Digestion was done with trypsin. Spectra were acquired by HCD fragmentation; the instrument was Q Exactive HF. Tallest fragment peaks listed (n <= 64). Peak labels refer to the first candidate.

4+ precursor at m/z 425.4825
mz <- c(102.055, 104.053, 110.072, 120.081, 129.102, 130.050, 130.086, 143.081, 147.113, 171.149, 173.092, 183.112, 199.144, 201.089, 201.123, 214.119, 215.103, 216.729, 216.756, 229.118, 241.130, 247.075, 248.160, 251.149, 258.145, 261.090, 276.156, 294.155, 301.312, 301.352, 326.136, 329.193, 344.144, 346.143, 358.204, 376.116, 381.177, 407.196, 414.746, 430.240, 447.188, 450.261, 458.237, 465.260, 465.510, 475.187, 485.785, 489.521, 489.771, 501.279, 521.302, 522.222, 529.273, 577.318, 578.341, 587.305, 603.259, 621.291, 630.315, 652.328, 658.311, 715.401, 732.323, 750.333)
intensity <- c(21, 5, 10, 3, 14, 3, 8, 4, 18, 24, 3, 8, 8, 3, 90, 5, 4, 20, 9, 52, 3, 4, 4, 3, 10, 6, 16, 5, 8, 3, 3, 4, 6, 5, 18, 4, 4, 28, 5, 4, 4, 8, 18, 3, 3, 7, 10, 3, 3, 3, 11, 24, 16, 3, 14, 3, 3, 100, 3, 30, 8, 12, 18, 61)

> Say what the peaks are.
147.113 [y1] | 578.341 [y5] | 715.401 [y6] | 358.204 [y6++] | 414.746 [y7++] | 450.261 [y8++] | 485.785 [y9++] | 521.302 [y10++] | 329.193 [b3] | 458.237 [b4] | 529.273 [b5] | 658.311 [b6] | 129.102 [y1-H2O] | 130.086 [y1-NH3] | 241.130 [b2-NH3] | 430.240 [a4] | 501.279 [a5] | 214.119 [int AAA] | 102.055 [immonium E] | 110.072 [immonium H] | 120.081 [immonium F]

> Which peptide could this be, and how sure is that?
TRAEAEAAAIHGARFK
Chance of being right: 0.99